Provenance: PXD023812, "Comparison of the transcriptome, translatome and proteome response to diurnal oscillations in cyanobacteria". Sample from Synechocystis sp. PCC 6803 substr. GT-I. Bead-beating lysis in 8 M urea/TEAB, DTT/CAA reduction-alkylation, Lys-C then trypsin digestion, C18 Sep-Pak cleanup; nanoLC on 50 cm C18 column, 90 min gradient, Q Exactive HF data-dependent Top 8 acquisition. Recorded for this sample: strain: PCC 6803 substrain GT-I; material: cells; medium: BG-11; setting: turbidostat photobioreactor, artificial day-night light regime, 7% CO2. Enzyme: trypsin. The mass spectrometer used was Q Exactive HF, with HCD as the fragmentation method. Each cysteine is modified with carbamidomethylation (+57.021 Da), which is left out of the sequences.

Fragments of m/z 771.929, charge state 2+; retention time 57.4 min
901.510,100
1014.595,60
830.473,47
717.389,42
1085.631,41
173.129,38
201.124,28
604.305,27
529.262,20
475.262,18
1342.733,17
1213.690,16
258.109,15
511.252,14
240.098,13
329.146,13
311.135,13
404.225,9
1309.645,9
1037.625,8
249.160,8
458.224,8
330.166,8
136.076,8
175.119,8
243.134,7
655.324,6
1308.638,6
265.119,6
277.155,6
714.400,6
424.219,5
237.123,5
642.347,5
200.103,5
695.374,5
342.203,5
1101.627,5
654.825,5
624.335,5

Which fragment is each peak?
  175.12 y1 +R
  404.23 y4 +GAT
  475.26 y5 +A
  604.31 y6 +E
  717.39 y7 +I
  830.47 y8 +L
  901.51 y9 +A
  1014.60 y10 +I
  1085.63 y11 +A
  1213.69 y12 +Q
  1342.73 y13 +E
  201.12 b2 +TV
  330.17 b3 +E
  458.22 b4 +Q
  529.26 b5 +A
  642.35 b6 +I
  511.25 b5-18
  624.34 b6-18
  695.37 b7-18
  173.13 a2
  200.10 int(QA)
  240.10 int(EQ-18)
  243.13 int(IE)
  258.11 int(EQ)
  311.14 int(EQA-18)
  329.15 int(EQA)

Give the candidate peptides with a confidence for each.
TVEQAIALIEAGATR
Estimated probability: 0.99